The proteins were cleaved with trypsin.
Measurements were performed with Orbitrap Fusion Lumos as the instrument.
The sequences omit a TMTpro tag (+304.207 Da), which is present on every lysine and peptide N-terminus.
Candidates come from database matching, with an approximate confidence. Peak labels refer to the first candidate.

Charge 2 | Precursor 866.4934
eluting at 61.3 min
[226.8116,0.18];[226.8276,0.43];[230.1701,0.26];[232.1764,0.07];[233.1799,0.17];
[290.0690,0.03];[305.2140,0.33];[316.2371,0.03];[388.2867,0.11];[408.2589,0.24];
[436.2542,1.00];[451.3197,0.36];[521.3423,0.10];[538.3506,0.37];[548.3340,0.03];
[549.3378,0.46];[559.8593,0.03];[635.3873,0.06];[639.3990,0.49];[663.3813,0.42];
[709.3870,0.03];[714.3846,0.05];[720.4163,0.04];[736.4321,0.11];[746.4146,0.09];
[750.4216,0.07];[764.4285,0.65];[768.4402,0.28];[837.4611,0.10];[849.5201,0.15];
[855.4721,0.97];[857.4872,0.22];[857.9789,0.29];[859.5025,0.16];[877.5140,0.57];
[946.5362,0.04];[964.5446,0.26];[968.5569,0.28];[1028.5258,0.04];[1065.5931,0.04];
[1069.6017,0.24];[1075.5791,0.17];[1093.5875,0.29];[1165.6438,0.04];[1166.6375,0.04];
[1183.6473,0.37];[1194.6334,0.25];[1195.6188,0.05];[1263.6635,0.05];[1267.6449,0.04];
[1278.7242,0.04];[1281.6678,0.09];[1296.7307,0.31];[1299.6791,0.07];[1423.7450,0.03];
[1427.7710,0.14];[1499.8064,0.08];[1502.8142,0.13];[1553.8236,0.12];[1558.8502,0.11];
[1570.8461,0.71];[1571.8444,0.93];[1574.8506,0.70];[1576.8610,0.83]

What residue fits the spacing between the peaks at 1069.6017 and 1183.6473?
It works out to 114.0456, which fits asparagine (N) (residue mass 114.0429).

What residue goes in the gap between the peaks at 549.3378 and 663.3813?
The distance between the peaks is 114.0435, which fits the residue mass of asparagine (N), 114.0429.

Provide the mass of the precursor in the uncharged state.
Multiplying (m/z − 1.00728) by 2 gives a neutral mass of 1730.972 Da.

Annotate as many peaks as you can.
436.2542 [b1]; 855.4721 [y5]; 764.4285 [b4]; 877.5140 [b5]; 639.3990 [y3]; 549.3378 [b2]; 663.3813 [b3]; 538.3506 [y2]; 1183.6473 [y8]; 451.3197 [y1]; 305.2140 [intact tag]; 1296.7307 [y9]; 1093.5875 [b7]; 857.9789 [prec-NH3^2+]; 968.5569 [y6]; 768.4402 [y4]; 964.5446 [b6]; 1194.6334 [b8]; 408.2589 [a1]; 1069.6017 [y7]; 857.4872 [prec-H2O^2+]; 1075.5791 [b7-H2O]; 859.5025 [b5-H2O]; 849.5201 [a5]; 736.4321 [a4]; 521.3423 [a2]; 837.4611 [y5-H2O]; 1281.6678 [b9]; 746.4146 [b4-H2O]; 635.3873 [a3]; 1263.6635 [b9-H2O]; 1065.5931 [a7]; 1166.6375 [a8]; 1165.6438 [y8-H2O]; 1278.7242 [y9-H2O]; 946.5362 [b6-H2O]

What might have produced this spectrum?
1. MINTISETSK (confidence 99%)

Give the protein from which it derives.
Putative response regulatory protein (Bd1347, Q6MNB3), residues 18 to 27.

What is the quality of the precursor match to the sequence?
theoretical_mz=866.4940; error=-0.6 ppm.

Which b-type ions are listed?
b1, b2, b3, b4, b5, b6, b7, b8 and b9.

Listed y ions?
y1, y2, y3, y4, y5, y6, y7, y8 and y9.